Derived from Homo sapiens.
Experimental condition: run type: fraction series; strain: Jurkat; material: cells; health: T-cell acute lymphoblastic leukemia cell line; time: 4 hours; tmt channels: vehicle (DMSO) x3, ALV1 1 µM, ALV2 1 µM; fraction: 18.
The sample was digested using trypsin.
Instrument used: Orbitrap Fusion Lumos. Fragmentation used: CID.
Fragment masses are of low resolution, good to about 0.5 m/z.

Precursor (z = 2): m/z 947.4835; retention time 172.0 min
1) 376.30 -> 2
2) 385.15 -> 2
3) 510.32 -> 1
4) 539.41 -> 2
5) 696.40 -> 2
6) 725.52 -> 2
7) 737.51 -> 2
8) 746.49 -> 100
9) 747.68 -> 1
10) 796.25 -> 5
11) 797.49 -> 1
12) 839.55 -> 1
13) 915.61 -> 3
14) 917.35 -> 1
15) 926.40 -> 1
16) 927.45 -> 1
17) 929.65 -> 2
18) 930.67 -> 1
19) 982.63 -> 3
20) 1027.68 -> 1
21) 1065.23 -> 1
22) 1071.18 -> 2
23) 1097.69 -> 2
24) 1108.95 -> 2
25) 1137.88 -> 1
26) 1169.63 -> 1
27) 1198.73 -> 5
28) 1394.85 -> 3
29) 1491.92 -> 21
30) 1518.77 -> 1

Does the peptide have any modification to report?
Yes, the peptide has a TMT 6/10/11-plex tag on K14.

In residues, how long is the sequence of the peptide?
Number of residues: 14.

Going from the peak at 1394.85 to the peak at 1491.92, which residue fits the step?
A difference of 97.07 is observed; it matches proline (P), residue mass 97.05.

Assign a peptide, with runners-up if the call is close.
SESVPPVTDWAWYK[TMT6plex]
Est. probability: 0.99
Other possibilities: none close

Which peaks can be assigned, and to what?
376.30 (y1), 539.41 (y2), 696.40 (b7), 725.52 (y3), 746.49 (y10++), 796.25 (y11++), 982.63 (y5), 1097.69 (y6), 1169.63 (b11), 1198.73 (y7), 1394.85 (y9), 1491.92 (y10), 1518.77 (b13)